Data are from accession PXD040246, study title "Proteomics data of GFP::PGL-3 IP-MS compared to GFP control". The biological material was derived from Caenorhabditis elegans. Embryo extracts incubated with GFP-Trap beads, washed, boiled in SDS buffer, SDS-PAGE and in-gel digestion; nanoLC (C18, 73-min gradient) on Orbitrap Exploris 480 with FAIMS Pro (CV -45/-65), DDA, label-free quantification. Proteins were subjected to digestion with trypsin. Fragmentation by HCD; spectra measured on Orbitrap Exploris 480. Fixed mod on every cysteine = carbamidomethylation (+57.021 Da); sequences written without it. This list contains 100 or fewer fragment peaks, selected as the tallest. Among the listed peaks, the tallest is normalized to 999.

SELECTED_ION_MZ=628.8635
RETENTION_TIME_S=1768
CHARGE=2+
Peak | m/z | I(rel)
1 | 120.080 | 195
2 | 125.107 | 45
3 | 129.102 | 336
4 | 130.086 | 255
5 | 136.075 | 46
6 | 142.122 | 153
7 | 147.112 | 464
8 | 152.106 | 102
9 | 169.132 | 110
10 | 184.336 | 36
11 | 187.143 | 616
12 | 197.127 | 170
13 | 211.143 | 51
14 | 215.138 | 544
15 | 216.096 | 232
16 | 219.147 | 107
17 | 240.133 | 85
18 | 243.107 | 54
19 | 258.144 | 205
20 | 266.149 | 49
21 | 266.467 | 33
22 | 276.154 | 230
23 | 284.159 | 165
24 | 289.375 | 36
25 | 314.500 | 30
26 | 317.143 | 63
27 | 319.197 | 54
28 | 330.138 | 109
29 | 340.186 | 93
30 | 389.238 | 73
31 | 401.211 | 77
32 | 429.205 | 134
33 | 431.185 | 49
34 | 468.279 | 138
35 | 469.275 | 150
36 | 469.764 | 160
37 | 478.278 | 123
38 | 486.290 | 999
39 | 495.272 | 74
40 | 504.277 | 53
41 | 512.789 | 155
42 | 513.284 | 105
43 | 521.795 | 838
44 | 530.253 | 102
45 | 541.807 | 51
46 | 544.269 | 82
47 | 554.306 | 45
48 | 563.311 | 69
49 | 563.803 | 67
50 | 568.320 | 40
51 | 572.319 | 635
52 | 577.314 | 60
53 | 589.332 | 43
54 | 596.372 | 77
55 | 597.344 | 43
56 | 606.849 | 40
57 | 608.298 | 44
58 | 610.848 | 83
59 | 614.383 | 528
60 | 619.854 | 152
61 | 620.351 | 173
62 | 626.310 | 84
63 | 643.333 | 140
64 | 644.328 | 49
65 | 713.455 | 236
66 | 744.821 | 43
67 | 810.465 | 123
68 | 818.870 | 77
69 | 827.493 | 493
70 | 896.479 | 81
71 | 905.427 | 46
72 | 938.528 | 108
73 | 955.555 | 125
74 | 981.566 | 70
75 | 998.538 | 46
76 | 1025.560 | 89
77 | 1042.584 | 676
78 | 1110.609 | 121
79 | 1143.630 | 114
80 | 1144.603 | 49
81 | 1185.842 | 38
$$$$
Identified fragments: {"y1": 147.112, "y2": 276.154, "y3": 389.238, "y4": 486.290, "y5": 614.383, "y6": 713.455, "y7": 827.493, "y8": 955.555, "y8^2": 478.278, "y9": 1042.584, "y9^2": 521.795, "y10": 1143.630, "y10^2": 572.319, "b2": 215.138, "b5": 544.269, "b6": 643.333, "b9": 981.566, "b10": 1110.609, "y1-18": 129.102, "y1-17": 130.086, "y2-18": 258.144, "y4-18": 468.279, "y5-18": 596.372, "y7-17": 810.465, "y8-17": 938.528, "y8-18^2": 469.275, "y8-17^2": 469.764, "y9-17": 1025.560, "y9-18^2": 512.789, "y9-17^2": 513.284, "y10-18^2": 563.311, "y10-17^2": 563.803, "b2-18": 197.127, "b3-18": 284.159, "b6-17": 626.310, "a2": 187.143, "prec-18^2": 619.854, "prec-17^2": 620.351, "PL internal": 211.143, "SQ internal": 216.096, "QN internal": 243.107, "TSQ internal": 317.143, "SQN internal": 330.138, "PLE internal": 340.186, "SQNV internal": 429.205, "TSQN internal": 431.185}
Interpretation: LTSQNVKPLEK
Estimated confidence: very high
Modifications: none
Monoisotopic mass: 1255.7136 Da
Precursor error: -0.9 ppm
Intensity explained: 83%
Order not fixed by the main ion series: none